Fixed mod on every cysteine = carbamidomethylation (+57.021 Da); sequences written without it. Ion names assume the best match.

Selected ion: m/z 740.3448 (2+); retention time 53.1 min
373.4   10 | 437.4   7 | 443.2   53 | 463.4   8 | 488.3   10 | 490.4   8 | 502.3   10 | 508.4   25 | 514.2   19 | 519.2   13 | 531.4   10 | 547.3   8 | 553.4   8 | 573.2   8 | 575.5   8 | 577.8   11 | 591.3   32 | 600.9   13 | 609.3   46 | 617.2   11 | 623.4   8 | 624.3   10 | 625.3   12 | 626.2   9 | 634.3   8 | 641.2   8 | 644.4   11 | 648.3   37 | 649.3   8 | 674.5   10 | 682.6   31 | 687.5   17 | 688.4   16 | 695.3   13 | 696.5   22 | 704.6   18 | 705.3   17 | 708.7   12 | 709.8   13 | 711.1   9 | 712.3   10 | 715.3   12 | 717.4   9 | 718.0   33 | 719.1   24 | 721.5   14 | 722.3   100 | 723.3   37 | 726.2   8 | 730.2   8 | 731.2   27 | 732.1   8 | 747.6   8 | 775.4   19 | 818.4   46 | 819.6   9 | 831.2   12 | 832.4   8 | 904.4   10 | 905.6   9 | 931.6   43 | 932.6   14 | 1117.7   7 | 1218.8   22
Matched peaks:
- 502.3: y4-NH3
- 519.2: y4
- 634.3: a6
- 644.4: b6-H2O
- 648.3: y5
- 649.3: y5 iso1
- 715.3: b7-H2O
- 730.2: y6-NH3
- 818.4: y7
- 819.6: y7 iso1
- 931.6: y8
- 932.6: y8 iso1
- 1117.7: y10
- 1218.8: y11
Suggested sequence: TCTSVLAVEQDEK (confidence 90%)
PTMs: only the fixed ones; Formula: C60H102N16O25S; Calculated mass: 1478.6923 Da; Mass error: -11.6 ppm; Cleavages seen: 6 of 12; Organism: Myxococcus xanthus

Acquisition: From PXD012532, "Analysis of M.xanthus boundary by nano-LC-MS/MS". The sample was obtained from Myxococcus xanthus DK 1622. Recorded for this sample: strain: DK1622; material: colony cells from interaction zone; medium: CTT agar (1.5%); pairing: wild type with wild type (non-boundary); genotype: wild type. enzyme=trypsin. The fragmentation method was CID, and the measurements were made on LTQ Orbitrap Velos. The fragment scans are low resolution (about ±0.5 m/z).